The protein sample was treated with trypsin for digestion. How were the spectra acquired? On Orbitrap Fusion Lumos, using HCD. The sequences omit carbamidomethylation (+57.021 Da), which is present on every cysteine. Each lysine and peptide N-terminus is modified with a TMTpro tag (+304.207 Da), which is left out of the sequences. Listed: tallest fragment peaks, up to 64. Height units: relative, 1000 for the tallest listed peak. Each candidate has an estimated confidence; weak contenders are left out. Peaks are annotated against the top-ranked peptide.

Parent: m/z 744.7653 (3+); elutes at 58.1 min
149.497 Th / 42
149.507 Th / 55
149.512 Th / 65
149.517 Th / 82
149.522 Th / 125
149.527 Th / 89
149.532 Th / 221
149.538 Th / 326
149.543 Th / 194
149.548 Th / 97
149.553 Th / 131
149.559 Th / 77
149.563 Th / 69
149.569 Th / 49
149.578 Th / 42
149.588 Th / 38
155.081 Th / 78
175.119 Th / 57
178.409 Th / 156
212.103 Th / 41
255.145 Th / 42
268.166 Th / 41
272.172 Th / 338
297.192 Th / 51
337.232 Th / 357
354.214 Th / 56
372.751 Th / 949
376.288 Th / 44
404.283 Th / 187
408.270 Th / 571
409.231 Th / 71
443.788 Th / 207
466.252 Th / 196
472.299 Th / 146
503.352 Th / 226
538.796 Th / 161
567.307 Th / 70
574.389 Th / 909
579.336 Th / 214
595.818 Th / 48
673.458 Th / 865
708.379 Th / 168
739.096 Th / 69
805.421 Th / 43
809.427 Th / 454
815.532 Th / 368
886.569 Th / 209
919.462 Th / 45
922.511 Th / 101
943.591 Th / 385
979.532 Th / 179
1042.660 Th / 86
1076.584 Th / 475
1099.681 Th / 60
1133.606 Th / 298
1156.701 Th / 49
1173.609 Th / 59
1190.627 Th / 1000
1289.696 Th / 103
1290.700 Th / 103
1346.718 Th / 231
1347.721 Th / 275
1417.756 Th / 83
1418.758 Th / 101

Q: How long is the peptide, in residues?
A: Residues: 21.

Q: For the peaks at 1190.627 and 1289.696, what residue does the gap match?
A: With a residue mass of 99.068, valine (V) matches the gap of 99.069.

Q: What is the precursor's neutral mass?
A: 2231.274 Da, from (m/z − 1.00728) × 3.

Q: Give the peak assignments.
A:
175.12 y1
272.17 y2
409.23 y3
466.25 y4
579.34 y5
708.38 y6
809.43 y7
922.51 y8
979.53 y9
1076.58 y10
538.80 y10++
1133.61 y11
567.31 y11++
1190.63 y12
595.82 y12++
1289.70 y13
1346.72 y14
1417.76 y15
404.28 b1
503.35 b2
574.39 b3
673.46 b4
815.53 b6
886.57 b7
943.59 b8
1042.66 b9
1099.68 b10
1156.70 b11
255.15 y2-NH3
1173.61 y12-NH3
376.29 a1
739.10 precursor-NH3+++
155.08 internal GP
212.10 internal GGP
268.17 internal PGL
1290.70 y13 M+1
1347.72 y14 M+1
1418.76 y15 M+1

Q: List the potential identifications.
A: VVAVAAAGVGGPGLTELGHPR (0.99)